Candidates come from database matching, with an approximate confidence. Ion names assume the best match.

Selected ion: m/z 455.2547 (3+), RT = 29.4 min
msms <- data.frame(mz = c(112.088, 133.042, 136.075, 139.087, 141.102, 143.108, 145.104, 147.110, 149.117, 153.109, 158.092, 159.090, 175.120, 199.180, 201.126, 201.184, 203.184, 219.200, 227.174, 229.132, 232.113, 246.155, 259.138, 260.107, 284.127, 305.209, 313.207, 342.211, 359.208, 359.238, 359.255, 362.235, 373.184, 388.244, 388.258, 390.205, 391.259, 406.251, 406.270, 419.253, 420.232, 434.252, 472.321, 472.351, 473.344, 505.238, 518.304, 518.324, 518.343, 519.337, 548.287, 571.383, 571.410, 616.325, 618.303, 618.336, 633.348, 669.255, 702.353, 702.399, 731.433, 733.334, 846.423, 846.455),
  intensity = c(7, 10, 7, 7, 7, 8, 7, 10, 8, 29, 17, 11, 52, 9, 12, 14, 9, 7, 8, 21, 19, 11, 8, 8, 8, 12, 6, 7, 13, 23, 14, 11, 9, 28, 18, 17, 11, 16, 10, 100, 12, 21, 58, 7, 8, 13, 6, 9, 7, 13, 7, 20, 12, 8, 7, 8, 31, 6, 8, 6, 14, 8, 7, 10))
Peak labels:
y1+ +R: 175.120
y2+ +A: 246.155
y3+ +L: 359.238
y4+ +L: 472.321
y5+ +V: 571.383
y6+ +C[Carbamidomethyl]: 731.433
y7+ +D: 846.455
b1+ +[iTRAQ8plex]-N: 419.253
b2+ +V: 518.324
b3+ +D: 633.348
y1-NH3+: 158.092
y2-NH3+: 229.132
y3-NH3+: 342.211
b3-NH3+: 616.325
a1+: 391.259
internal-LL-CO: 199.180
internal-LL: 227.174
internal-C[Carbamidomethyl]V: 260.107
imm R-NH3: 112.088
imm C(cam): 133.042
whole tag: 305.209
Call: [iTRAQ8plex]-NVDC[Carbamidomethyl]VLLAR
Certainty: 0.99
Modifications: an iTRAQ 8-plex tag on the N-terminus and carbamidomethylation on C4
Theoretical neutral mass: 1362.7596 Da
Mass error: -12.7 ppm
Explained intensity: 49%
Bond coverage: 8 of 8
Neutral mass: 1362.742 Da

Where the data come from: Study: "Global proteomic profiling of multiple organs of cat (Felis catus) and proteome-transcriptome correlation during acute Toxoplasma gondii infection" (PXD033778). organism=Felis catus. Sample conditions: time: 7 days post-infection. Peptides were produced with trypsin as the protease. Mass spectrometer used: TripleTOF 5600.